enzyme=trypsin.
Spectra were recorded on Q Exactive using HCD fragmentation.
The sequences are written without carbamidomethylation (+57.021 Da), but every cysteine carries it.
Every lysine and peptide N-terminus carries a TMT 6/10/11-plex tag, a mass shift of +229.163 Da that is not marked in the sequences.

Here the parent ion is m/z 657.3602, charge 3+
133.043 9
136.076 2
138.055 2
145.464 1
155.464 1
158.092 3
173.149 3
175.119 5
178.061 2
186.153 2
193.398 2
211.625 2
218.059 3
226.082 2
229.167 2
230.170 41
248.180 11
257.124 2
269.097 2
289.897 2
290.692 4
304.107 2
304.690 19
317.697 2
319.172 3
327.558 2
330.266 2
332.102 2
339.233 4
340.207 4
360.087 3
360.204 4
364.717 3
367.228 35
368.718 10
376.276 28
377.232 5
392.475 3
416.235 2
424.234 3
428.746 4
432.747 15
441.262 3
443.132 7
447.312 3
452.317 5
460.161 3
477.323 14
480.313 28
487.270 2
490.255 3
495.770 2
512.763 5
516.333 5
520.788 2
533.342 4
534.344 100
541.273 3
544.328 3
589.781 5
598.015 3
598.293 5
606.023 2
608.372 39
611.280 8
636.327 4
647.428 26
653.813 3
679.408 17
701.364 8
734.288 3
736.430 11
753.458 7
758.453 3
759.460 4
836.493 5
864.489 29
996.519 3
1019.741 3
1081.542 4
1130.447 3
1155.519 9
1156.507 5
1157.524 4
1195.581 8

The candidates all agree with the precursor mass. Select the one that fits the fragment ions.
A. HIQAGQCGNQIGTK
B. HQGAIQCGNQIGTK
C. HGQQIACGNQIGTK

The answer is A.

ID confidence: firm
Matched peaks: immonium C(cam) = 133.043, int(CG) = 218.059, tag ion = 230.170, int(QAG) = 257.124, b3++ = 304.690, int(CGN) = 332.102, a1 = 339.233, b4++ = 340.207, b5-NH3++ = 360.204, b1 = 367.228, b5++ = 368.718, y1 = 376.276, b6-NH3++ = 424.234, b6++ = 432.747, a2 = 452.317, int(QCGN) = 460.161, y2 = 477.323, b2 = 480.313, b7++ = 512.763, y3-H2O = 516.333, y3 = 534.344, b8++ = 541.273, b9-NH3++ = 589.781, b9++ = 598.293, b3 = 608.372, y4 = 647.428, b10-NH3++ = 653.813, b4 = 679.408, b5 = 736.430, y5-NH3 = 758.453, a6 = 836.493, b6 = 864.489, b8 = 1081.542, b9 = 1195.581